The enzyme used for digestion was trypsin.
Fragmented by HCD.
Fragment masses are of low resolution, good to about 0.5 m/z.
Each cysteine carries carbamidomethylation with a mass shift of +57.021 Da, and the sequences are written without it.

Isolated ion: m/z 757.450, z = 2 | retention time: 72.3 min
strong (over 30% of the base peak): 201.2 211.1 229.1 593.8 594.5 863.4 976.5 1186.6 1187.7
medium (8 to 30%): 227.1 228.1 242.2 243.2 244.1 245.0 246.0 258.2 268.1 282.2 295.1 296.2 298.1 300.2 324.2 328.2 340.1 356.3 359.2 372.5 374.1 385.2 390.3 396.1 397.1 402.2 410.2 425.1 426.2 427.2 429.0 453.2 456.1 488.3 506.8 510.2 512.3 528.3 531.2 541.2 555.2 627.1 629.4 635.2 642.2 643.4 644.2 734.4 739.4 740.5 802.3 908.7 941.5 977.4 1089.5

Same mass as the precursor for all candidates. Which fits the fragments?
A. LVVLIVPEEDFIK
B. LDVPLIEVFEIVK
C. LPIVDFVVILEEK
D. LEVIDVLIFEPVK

Chosen: B (LDVPLIEVFEIVK). Compare the matched b and y ions: 7 for A, 14 for B, 4 for C and 2 for D.

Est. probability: 99%
Fragment assignments:
201.2  a2+
211.1  b2-H2O+
229.1  b2+
300.2  a3+
328.2  b3+
359.2  y3+
397.1  a4+
425.1  b4+
488.3  y4+
510.2  a5+
593.8  y10++
635.2  y5+
643.4  y11++
734.4  y6+
863.4  y7+
976.5  y8+
977.4  y8+ iso1
1089.5  y9+
1186.6  y10+
1187.7  y10+ iso1